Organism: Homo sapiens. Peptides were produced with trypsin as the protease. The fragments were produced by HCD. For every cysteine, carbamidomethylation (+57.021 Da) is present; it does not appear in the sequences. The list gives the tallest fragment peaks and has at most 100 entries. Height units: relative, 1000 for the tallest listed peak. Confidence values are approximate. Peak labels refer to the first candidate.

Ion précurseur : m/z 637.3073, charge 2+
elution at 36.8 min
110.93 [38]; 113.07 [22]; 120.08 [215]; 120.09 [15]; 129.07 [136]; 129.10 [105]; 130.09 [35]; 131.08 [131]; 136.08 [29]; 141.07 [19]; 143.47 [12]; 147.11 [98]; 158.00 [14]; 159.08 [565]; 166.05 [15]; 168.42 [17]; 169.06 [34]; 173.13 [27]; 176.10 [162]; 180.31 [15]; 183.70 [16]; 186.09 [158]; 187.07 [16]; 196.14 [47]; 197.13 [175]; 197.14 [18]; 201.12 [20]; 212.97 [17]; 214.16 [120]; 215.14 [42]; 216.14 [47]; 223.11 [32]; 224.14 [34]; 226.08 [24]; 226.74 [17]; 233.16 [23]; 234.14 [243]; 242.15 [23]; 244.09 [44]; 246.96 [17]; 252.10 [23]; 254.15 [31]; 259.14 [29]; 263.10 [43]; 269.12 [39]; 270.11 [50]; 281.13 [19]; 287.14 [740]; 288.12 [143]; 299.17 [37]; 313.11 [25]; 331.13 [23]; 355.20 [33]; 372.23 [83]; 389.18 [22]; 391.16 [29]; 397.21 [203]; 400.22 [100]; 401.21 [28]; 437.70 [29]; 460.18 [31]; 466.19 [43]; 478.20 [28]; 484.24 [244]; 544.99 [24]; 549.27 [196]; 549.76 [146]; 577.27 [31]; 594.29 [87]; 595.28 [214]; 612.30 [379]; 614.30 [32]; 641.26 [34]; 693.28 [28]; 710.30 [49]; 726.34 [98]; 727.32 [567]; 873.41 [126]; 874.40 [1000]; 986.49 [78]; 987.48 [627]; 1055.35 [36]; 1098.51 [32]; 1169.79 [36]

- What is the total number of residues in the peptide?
  Residues: 11.

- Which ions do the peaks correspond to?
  [(120.08, "immonium F"), (129.10, "y1-H2O"), (130.09, "y1-NH3"), (131.08, "a2"), (136.08, "immonium Y"), (141.07, "b2-H2O"), (147.11, "y1"), (159.08, "b2"), (186.09, "int GQ"), (214.16, "int QI-CO"), (216.14, "y2-H2O"), (234.14, "y2"), (242.15, "int QI"), (244.09, "int N(+0.98)Q"), (259.14, "a3"), (263.10, "int FN(+0.98)"), (269.12, "b3-H2O"), (270.11, "b3-NH3"), (287.14, "b3"), (299.17, "int GQI"), (313.11, "int N(+0.98)QS-H2O"), (331.13, "int N(+0.98)QS"), (372.23, "a4"), (391.16, "int FN(+0.98)Q"), (397.21, "y3"), (400.22, "b4"), (437.70, "y7(2+)"), (466.19, "int QSYS"), (484.24, "y4"), (549.27, "y9-H2O(2+)"), (549.76, "y9-NH3(2+)"), (594.29, "y5-H2O"), (595.28, "y5-NH3"), (612.30, "y5"), (710.30, "y6-NH3"), (727.32, "y6"), (874.40, "y7"), (987.48, "y8"), (1098.51, "y9-NH3")]

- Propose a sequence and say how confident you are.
  TGQIFN(+0.98)QSYSK
Confidence: 99%

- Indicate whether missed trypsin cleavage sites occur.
  None.

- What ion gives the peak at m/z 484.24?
  Peak m/z 484.24 -> y4: the last 4 residues (SYSK), charge 1+.